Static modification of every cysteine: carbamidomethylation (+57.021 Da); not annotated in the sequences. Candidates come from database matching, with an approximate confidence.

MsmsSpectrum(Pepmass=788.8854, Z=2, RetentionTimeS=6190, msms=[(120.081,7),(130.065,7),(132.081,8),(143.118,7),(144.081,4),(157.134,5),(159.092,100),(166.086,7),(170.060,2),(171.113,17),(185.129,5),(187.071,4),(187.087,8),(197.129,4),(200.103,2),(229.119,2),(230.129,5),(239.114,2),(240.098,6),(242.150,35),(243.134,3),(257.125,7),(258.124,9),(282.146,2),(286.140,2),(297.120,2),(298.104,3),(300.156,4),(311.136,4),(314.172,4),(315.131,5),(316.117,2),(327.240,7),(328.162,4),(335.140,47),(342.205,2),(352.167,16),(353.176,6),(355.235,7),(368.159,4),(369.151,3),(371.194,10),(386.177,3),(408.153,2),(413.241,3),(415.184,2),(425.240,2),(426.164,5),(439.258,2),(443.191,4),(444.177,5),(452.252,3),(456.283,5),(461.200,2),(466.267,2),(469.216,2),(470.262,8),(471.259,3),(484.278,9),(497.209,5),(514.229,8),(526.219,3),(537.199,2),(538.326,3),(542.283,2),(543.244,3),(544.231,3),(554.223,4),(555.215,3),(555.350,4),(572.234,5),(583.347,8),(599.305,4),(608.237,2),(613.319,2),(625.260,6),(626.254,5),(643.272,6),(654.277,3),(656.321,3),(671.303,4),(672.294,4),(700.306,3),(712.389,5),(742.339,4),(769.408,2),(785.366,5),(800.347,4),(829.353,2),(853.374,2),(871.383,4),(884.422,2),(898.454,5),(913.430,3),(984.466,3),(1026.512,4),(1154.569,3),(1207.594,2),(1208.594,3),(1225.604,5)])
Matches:
1. GLAIEVEGEQQAWF, confident, 99%
Molecular formula: C72H105N17O23
Calculated mass: 1575.7569 Da
Precursor error: -0.4 ppm
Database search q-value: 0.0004
Source protein: Calcium/calmodulin-dependent protein kinase type II subunit alpha (CAMK2A, Q9UQM7)
Position in protein: 158-171
Species: Homo sapiens
Measured neutral mass: 1575.756 Da
Stretches of unproven order: G1-L2
Annotated peaks:
120.081  F immonium
143.118  a2
157.134  internal LA-CO
159.092  W immonium
166.086  y1
171.113  b2
185.129  internal LA
187.071  internal EG
200.103  internal QA
229.119  internal EV
230.129  internal AW-CO
242.150  b3
243.134  internal IE
257.125  internal QQ
258.124  internal AW
286.140  internal VEG
297.120  internal GEQ-H2O
298.104  internal EGE-H2O
314.172  internal AIE
315.131  internal GEQ
316.117  internal EGE
327.240  a4
328.162  internal QQA
342.205  internal IEV
352.167  y2
355.235  b4
413.241  internal AIEV
415.184  internal EVEG
443.191  internal GEQQ
456.283  a5
466.267  b5-H2O
484.278  b5
555.350  a6
583.347  b6
712.389  b7
769.408  b8
898.454  b9
1026.512  b10
1154.569  b11
1207.594  b12-H2O
1208.594  b12-H2O+i
1225.604  b12

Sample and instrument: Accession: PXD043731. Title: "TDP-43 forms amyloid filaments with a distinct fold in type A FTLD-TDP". organism=Homo sapiens. Protease used: chymotrypsin. MS instrument: Orbitrap Eclipse | fragmentation: HCD.